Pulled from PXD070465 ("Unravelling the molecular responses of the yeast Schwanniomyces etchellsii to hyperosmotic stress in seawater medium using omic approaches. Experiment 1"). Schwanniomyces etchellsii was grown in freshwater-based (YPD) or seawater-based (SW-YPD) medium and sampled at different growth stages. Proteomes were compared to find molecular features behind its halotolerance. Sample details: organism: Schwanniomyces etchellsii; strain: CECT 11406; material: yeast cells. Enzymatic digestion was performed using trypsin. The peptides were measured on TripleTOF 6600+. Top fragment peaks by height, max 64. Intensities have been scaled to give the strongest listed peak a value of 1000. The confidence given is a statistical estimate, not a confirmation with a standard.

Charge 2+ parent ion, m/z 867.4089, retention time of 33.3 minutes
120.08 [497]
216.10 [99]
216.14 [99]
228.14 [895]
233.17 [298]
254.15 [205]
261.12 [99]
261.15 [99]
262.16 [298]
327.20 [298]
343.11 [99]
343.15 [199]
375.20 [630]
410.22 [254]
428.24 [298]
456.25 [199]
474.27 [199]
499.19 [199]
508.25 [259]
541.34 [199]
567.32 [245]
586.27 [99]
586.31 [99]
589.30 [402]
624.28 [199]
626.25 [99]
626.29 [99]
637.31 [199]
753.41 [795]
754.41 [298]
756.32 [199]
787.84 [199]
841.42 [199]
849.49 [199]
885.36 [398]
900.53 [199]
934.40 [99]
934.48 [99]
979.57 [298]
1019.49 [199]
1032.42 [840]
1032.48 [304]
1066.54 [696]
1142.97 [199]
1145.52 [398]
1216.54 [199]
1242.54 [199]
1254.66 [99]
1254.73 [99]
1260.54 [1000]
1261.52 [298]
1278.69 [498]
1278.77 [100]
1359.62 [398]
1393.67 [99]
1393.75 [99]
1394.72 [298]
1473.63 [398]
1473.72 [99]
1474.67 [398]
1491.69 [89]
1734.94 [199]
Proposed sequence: LFNVDIFEYDTDSR (90%)
Elemental formula: C78H112N18O27 | Precursor error: +5.1 ppm | Intensity explained: 37% | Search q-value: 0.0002 | Residues whose order the peaks leave open: L1-F2, Y9-D12, S13-R14
Fragment annotation: 262.16 [y2], 756.32 [y6], 885.36 [y7], 1032.42 [y8], 1145.52 [y9], 1260.54 [y10], 1359.62 [y11], 1473.63 [y12], 375.20 [b3], 474.27 [b4], 589.30 [b5], 1242.54 [y10-H2O], 456.25 [b4-H2O], 233.17 [a2], 120.08 [immonium F]